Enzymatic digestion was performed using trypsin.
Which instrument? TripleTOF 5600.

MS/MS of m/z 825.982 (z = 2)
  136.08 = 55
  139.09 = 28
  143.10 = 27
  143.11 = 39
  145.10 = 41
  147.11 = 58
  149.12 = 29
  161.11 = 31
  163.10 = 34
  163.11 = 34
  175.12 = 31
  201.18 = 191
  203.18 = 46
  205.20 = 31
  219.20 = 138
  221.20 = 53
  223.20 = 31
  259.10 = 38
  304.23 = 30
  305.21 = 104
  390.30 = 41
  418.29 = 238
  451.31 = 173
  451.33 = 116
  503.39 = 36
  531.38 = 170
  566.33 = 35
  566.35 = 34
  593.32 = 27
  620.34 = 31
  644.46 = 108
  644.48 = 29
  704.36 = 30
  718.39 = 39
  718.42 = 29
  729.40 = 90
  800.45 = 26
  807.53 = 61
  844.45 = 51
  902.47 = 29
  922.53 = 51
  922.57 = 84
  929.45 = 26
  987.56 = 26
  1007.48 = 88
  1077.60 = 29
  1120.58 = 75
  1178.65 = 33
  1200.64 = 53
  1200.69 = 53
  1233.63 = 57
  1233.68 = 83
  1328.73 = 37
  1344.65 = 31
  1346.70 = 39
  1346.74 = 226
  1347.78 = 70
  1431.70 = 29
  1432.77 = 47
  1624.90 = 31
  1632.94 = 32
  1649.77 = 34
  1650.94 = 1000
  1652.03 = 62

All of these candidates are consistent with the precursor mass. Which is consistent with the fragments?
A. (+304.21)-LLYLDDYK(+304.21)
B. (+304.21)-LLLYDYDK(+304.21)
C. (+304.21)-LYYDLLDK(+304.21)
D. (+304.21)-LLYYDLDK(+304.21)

The answer is B, (+304.21)-LLLYDYDK(+304.21). b and y ion matches: 9 for A, 12 for B, 4 for C and 6 for D.

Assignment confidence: almost certain, 99%
Peak assignments:
ion	m/z
immonium Y	136.08
tag ion	305.21
a1+	390.30
b1+	418.29
a2+	503.39
b2+	531.38
y2+	566.35
b3+	644.46
y3+	729.40
b4+	807.53
y4+	844.45
b5+	922.57
y5+	1007.48
y6+	1120.58
b7+	1200.64
y7+	1233.68